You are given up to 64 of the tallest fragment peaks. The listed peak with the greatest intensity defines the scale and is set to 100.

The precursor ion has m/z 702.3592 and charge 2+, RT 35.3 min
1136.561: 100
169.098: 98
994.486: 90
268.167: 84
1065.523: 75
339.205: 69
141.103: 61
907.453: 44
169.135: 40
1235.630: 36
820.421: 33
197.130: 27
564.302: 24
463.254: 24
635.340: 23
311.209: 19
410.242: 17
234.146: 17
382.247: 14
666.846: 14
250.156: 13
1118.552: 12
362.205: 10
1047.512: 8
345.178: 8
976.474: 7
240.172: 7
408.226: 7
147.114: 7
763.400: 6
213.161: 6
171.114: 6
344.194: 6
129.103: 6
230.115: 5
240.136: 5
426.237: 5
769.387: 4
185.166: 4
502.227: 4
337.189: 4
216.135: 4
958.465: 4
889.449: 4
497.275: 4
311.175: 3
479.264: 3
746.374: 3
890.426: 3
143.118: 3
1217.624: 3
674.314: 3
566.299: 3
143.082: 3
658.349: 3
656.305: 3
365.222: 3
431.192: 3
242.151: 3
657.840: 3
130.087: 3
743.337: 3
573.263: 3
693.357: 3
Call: APVAASSGQATTQSK
P(correct): 99%
Modified residues: none; Elemental formula: C57H98N18O23; Explained intensity: 95%; Cleavages seen: 14 of 14; Neutral mass: 1402.704 Da; Termini: one end was not made by the enzyme
Interpreted peaks:
- y12, 1136.561
- b2, 169.098
- y10, 994.486
- b3, 268.167
- y11, 1065.523
- b4, 339.205
- a2, 141.103
- y9, 907.453
- int PV-CO, 169.135
- y13, 1235.630
- y8, 820.421
- int PV, 197.130
- y5, 564.302
- y4, 463.254
- y6, 635.340
- a4, 311.209
- b5, 410.242
- y2, 234.146
- a5, 382.247
- y14^2, 666.846
- b3-H2O, 250.156
- y12-H2O, 1118.552
- y3, 362.205
- y11-H2O, 1047.512
- y3-NH3, 345.178
- y10-H2O, 976.474
- a3, 240.172
- y1, 147.114
- y7, 763.400
- int VA, 171.114
- y3-H2O, 344.194
- y1-H2O, 129.103
- int TQ, 230.115
- int PVAAS, 426.237
- b9, 769.387
- y2-H2O, 216.135
- y9-H2O, 889.449
- b6, 497.275
- b6-H2O, 479.264
- y7-NH3, 746.374
- y9-NH3, 890.426
- int VA-CO, 143.118
- y13-H2O, 1217.624
- b7-H2O, 566.299
- int AA, 143.082
- int VAA, 242.151
- y14-H2O^2, 657.840
- y1-NH3, 130.087
- precursor-H2O^2, 693.357

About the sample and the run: The digesting enzyme was trypsin. Which instrument and fragmentation? Orbitrap Exploris 480 and HCD.